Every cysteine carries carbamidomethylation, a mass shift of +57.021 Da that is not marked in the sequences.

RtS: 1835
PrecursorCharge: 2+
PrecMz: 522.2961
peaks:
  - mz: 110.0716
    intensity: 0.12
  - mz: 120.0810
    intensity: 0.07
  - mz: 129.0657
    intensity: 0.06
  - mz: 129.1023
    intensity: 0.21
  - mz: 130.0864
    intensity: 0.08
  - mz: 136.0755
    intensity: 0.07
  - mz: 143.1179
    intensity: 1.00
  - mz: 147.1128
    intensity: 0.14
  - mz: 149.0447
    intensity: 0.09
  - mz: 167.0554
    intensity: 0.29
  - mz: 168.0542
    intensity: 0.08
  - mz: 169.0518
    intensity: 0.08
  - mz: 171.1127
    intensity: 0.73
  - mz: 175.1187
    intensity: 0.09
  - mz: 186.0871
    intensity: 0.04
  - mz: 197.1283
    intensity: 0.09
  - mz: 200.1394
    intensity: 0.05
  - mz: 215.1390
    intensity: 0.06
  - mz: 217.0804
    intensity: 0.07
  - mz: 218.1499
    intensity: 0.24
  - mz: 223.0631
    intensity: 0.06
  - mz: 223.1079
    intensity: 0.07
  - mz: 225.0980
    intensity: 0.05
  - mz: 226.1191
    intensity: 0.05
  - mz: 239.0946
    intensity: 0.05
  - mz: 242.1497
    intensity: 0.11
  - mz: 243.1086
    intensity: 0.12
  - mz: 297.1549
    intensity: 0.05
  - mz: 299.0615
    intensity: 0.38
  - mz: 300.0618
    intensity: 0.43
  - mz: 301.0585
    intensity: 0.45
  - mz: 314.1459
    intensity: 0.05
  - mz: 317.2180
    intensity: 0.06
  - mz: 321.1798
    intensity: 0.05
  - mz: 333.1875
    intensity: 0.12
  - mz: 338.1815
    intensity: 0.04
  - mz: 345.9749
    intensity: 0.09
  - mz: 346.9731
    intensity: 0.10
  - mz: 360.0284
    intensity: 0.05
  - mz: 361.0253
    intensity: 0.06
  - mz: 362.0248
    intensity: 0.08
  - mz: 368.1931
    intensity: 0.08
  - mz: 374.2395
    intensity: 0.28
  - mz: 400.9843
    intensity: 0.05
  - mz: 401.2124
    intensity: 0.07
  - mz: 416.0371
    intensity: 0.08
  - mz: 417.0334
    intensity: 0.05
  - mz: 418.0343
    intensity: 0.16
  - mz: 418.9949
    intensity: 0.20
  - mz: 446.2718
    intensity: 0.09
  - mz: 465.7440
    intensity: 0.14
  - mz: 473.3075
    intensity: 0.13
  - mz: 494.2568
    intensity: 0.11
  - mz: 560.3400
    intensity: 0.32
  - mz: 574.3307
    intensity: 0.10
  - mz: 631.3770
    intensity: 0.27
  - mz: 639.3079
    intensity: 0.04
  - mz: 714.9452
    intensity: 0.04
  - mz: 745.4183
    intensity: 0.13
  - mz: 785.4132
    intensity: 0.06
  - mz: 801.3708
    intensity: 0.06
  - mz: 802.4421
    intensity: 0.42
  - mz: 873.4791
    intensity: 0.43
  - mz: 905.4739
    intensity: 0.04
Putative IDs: {"GLAGNASVGVAK": 0.99}
Cleavages seen: 10 of 11; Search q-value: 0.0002; From protein: Translation initiation factor 3, subunit h (EIF-3h) (A0A0F7SQB4); Residues: 364-375; Order not fixed by the main ion series: G1-L2
Matched peaks: 143.1179 is a2; 171.1127 is b2; 873.4791 is y10; 802.4421 is y9; 560.3400 is y6; 374.2395 is y4; 631.3770 is y7; 218.1499 is y2; 129.1023 is y1-H2O; 147.1128 is y1; 745.4183 is y8; 473.3075 is y5; 243.1086 is AGN internal; 242.1497 is b3; 130.0864 is y1-NH3; 785.4132 is y9-NH3; 129.0657 is AG internal; 317.2180 is y3; 200.1394 is y2-H2O; 314.1459 is AGNA internal; 186.0871 is NA internal

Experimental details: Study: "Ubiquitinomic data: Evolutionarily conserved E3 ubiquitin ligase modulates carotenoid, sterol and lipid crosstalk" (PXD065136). Sample species: Phaffia rhodozyma. Cleavage enzyme: trypsin. These are HCD spectra acquired on Q Exactive HF-X.